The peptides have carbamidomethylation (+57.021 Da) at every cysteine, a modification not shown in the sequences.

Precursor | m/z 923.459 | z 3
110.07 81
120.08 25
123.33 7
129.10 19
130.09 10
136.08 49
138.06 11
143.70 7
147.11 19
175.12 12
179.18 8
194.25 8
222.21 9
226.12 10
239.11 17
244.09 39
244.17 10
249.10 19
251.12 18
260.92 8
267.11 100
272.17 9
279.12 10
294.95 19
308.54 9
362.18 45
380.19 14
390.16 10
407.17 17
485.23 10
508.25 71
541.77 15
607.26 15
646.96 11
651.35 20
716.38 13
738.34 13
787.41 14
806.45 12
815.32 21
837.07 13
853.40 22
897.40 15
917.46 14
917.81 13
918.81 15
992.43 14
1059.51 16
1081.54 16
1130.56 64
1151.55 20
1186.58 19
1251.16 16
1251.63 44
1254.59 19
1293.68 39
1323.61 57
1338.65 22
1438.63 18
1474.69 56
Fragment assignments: 147.11: y1 +K; 1151.55: y9; 1474.69: y11 +HW; 1130.56: y18++; 1251.16: y20++ +IQ; 267.11: b2 +HE; 380.19: b3 +I; 508.25: b4 +Q; 897.40: b7 +PYE; 1081.54: b9 +IA; 1293.68: b11 +LV; 1059.51: b17++; 1254.59: b20++ +LNY; 129.10: y1-H2O; 130.09: y1-NH3; 249.10: b2-H2O; 362.18: b3-H2O; 239.11: a2; 917.46: prec-NH3+++; 226.12: internal QP; 244.09: internal EN; 390.16: internal PYE; 110.07: imm H; 136.08: imm Y
What it could be:
1) HEIQPYEIALVHWENEELNYIK isolated at M+1 - 90%
Bond coverage: 10 of 21 | From protein: Required for meiotic nuclear division protein 1 homolog (RMND1, Q9NWS8) | Organism: Homo sapiens

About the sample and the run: This one is from Homo sapiens. Enzyme: trypsin. The method of fragmentation was HCD.